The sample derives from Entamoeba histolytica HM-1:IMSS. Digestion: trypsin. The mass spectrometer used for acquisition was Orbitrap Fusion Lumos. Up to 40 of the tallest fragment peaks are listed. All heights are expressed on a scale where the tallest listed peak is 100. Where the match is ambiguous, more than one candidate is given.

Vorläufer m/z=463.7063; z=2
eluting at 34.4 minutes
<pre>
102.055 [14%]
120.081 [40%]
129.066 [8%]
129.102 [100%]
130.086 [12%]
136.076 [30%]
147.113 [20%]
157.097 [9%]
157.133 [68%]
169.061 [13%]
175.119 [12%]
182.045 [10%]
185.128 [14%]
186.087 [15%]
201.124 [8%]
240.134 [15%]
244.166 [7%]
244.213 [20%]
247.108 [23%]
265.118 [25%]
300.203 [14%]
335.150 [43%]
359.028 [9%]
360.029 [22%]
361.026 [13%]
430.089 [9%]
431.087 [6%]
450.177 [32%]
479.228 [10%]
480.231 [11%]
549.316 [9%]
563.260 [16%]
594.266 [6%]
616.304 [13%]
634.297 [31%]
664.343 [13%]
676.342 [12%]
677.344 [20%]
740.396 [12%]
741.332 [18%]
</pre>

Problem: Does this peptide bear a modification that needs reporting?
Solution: Affirmative: carbamidomethylation on C6.

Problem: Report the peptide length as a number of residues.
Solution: Number of residues: 7.

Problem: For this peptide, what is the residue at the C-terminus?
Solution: The residue is arginine (R).

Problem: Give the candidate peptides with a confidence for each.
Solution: EYAIDC(+57.02)R (0.99)

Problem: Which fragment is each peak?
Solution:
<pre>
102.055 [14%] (a1)
120.081 [40%] (?)
129.066 [8%] (?)
129.102 [100%] (?)
130.086 [12%] (?)
136.076 [30%] (imm. Y)
147.113 [20%] (?)
157.097 [9%] (?)
157.133 [68%] (?)
169.061 [13%] (?)
175.119 [12%] (y1)
182.045 [10%] (?)
185.128 [14%] (?)
186.087 [15%] (?)
201.124 [8%] (?)
240.134 [15%] (?)
244.166 [7%] (?)
244.213 [20%] (?)
247.108 [23%] (?)
265.118 [25%] (a2)
300.203 [14%] (?)
335.150 [43%] (y2)
359.028 [9%] (?)
360.029 [22%] (?)
361.026 [13%] (?)
430.089 [9%] (?)
431.087 [6%] (?)
450.177 [32%] (y3)
479.228 [10%] (?)
480.231 [11%] (?)
549.316 [9%] (?)
563.260 [16%] (y4)
594.266 [6%] (?)
616.304 [13%] (?)
634.297 [31%] (y5)
664.343 [13%] (?)
676.342 [12%] (?)
677.344 [20%] (?)
740.396 [12%] (?)
741.332 [18%] (?)
</pre>

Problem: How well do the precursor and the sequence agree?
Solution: m/z calculated: 463.7055. Resulting error: +1.8 ppm.

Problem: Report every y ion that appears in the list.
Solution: y1, y2, y3, y4 and y5.